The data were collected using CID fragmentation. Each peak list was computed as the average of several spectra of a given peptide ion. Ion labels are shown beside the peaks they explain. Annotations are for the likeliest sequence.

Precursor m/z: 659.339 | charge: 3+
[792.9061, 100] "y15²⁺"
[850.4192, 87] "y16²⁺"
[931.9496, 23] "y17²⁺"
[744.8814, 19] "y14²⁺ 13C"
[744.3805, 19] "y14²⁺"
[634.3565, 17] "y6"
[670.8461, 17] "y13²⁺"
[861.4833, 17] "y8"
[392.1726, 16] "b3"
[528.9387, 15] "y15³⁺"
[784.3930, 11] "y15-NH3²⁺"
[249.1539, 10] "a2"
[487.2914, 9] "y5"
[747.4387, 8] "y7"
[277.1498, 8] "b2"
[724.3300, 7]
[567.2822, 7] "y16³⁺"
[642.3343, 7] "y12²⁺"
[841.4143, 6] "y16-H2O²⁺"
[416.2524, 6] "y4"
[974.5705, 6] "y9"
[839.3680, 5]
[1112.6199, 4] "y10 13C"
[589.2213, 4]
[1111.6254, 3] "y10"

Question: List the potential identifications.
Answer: LYDPFGGDHLNIFAAGIR, probability 0.99